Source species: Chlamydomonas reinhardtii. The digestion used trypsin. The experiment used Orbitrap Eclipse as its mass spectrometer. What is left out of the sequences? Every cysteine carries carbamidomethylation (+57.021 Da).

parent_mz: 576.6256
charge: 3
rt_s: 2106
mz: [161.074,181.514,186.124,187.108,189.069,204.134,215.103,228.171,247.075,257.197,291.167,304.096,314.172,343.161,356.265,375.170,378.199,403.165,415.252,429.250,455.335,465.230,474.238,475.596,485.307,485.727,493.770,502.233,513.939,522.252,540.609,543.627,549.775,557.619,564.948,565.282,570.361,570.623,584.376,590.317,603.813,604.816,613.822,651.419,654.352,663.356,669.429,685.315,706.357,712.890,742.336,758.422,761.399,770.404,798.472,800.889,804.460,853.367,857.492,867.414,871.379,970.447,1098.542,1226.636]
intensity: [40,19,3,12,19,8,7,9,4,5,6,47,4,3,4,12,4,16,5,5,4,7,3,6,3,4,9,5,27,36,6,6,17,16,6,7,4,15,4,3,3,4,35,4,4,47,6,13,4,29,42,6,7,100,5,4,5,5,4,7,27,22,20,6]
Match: GMDVVKKVEGYGSSSGK - near certain, 99%
Calculated monoisotopic mass: 1726.8560 Da; Error: -0.6 ppm; Matched intensity: 89%; Bond coverage: 15 of 16; Measured neutral mass: 1726.855 Da; Residues the ladder does not order: G16-K17
What each peak is:
m/z 204.134: y2
m/z 291.167: y3
m/z 378.199: y4
m/z 465.230: y5
m/z 522.252: y6
m/z 685.315: y7
m/z 343.161: y7(2+)
m/z 742.336: y8
m/z 871.379: y9
m/z 970.447: y10
m/z 485.727: y10(2+)
m/z 1098.542: y11
m/z 549.775: y11(2+)
m/z 1226.636: y12
m/z 613.822: y12(2+)
m/z 663.356: y13(2+)
m/z 712.890: y14(2+)
m/z 475.596: y14(3+)
m/z 770.404: y15(2+)
m/z 513.939: y15(3+)
m/z 557.619: y16(3+)
m/z 189.069: b2
m/z 304.096: b3
m/z 403.165: b4
m/z 502.233: b5
m/z 758.422: b7
m/z 857.492: b8
m/z 429.250: b8(2+)
m/z 493.770: b9(2+)
m/z 603.813: b11(2+)
m/z 186.124: y2-H2O
m/z 187.108: y2-NH3
m/z 853.367: y9-H2O
m/z 604.816: y12-H2O(2+)
m/z 654.352: y13-H2O(2+)
m/z 761.399: y15-H2O(2+)
m/z 161.074: a2
m/z 375.170: a4
m/z 474.238: a5
m/z 570.623: precursor-H2O(3+)
m/z 215.103: internal DV
m/z 228.171: internal VK
m/z 247.075: internal MD
m/z 257.197: internal KK
m/z 314.172: internal DVV
m/z 356.265: internal VKK
m/z 455.335: internal VVKK
m/z 485.307: internal KKVE